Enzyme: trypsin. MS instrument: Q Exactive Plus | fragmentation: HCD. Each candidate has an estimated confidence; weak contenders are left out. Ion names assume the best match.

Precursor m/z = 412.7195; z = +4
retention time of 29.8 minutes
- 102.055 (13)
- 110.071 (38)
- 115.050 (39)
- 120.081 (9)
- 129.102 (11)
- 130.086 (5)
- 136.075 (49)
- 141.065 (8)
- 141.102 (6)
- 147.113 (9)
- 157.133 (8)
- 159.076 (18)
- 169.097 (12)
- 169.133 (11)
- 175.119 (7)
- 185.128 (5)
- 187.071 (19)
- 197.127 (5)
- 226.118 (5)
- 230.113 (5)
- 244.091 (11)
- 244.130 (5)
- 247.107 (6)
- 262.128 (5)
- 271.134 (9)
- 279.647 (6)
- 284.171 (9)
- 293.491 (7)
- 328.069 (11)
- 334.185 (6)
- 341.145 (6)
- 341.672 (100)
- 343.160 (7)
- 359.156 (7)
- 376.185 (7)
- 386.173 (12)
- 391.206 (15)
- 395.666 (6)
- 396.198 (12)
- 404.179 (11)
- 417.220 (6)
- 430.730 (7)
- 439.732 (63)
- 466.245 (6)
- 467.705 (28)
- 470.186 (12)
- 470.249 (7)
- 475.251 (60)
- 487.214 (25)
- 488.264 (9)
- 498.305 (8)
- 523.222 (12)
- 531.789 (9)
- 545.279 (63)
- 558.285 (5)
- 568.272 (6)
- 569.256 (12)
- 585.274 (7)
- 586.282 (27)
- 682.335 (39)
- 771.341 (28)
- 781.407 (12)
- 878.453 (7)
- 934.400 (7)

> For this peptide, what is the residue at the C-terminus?
It is arginine (R).

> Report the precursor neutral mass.
Multiplying (m/z − 1.00728) by 4 gives a neutral mass of 1646.849 Da.

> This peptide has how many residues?
16 residues long.

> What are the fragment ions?
- 175.119: y1 +R
- 417.220: y4 +GQG
- 545.279: y6 +GA
- 682.335: y7 +H
- 341.672: y7 2+
- 781.407: y8 +V
- 391.206: y8 2+
- 878.453: y9 +P
- 439.732: y9 2+
- 293.491: y9 3+
- 475.251: y10 2+ +A
- 531.789: y11 2+ +I
- 244.130: b2 +DK
- 359.156: b3 +D
- 487.214: b4 +Q
- 586.282: b5 +V
- 226.118: b2-H2O
- 341.145: b3-H2O
- 470.186: b4-NH3
- 568.272: b5-H2O
- 569.256: b5-NH3
- 558.285: a5
- 141.102: internal-AP-CO
- 157.133: internal-IA-CO
- 169.097: internal-AP
- 169.133: internal-PV-CO
- 185.128: internal-IA
- 197.127: internal-PV
- 244.091: internal-DQ
- 334.185: internal-PVH
- 343.160: internal-DQV
- 110.071: imm(H)

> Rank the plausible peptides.
DKDQVIAPVHGAGQGR (confidence 0.99)
Another precursor seems to contribute: GGGEYGEDWHK/3 at m/z 412.18, with b2 115.050, y1 147.113, y2 284.171, y3 470.249, y4 585.274, y6 771.341, y7 934.400